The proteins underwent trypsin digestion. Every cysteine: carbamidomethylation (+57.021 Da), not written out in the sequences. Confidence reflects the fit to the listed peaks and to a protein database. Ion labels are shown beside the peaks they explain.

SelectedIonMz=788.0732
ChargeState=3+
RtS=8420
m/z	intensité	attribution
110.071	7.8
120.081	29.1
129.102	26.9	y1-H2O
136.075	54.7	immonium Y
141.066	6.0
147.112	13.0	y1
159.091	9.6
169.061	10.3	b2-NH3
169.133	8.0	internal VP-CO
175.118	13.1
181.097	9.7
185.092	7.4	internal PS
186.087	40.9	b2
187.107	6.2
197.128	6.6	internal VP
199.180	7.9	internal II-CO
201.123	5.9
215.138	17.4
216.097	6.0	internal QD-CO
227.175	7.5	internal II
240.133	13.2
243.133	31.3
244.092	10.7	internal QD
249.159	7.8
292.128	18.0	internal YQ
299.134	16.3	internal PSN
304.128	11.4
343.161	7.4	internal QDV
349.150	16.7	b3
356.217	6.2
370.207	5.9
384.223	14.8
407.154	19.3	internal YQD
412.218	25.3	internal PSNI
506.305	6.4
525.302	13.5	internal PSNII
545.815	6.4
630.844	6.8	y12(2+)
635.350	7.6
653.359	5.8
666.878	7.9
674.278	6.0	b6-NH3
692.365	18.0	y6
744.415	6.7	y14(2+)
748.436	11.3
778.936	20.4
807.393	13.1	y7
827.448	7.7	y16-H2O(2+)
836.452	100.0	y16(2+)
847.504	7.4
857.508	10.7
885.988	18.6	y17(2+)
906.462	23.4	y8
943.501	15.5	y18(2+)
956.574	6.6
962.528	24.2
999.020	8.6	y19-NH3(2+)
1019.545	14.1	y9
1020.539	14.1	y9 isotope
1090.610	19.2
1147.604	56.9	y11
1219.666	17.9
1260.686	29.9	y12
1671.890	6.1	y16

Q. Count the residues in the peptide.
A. 22 amino acid residues.

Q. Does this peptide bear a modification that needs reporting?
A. Negative.

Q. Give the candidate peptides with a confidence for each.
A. ANYQDVPSNIIGAIVDSNSTRK, probability 0.99

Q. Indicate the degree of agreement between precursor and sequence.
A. The m/z calculates to 788.0714, so the error is +2.2 ppm.